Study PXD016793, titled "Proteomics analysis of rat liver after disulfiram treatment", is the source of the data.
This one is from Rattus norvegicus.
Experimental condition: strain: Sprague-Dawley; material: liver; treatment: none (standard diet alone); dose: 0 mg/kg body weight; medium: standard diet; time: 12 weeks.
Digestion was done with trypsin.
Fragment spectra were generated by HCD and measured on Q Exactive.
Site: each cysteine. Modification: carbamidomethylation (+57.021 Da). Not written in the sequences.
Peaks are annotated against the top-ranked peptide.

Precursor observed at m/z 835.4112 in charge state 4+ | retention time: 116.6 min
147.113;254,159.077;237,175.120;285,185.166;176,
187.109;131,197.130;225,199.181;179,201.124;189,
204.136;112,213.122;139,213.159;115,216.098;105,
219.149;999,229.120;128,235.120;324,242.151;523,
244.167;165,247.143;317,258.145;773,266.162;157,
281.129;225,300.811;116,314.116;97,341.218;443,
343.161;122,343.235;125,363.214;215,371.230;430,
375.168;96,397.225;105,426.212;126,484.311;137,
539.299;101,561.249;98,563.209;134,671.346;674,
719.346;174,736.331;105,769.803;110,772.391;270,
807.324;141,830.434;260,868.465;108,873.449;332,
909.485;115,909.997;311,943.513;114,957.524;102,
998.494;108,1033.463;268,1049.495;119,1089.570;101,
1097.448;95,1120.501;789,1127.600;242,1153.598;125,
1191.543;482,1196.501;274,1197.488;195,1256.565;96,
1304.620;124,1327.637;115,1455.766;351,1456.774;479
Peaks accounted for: 159.077: b2; 175.120: y1; 258.145: b3; 343.161: int(DIN); 343.235: a4; 371.230: b4; 375.168: int(INM(+15.99)); 484.311: b5; 561.249: int(PGCFV); 671.346: y6; 772.391: y7; 873.449: y8; 1033.463: y9; 1120.501: y10; 1153.598: b23^2; 1191.543: y11; 1304.620: y12; 1456.774: b15-H2O
Candidates:
1. SAVLISSKPGCFVAGADINM(+15.99)LASCTTPQEAAR - 0.90
Modified residues: oxidation on M20
Formula: C140H232N40O48S3
Monoisotopic mass: 3337.6105 Da
Matched intensity: 39%
Backbone bonds with an ion: 12 of 31
Stretches of unproven order: S1-A2, S6-M20, P27-A31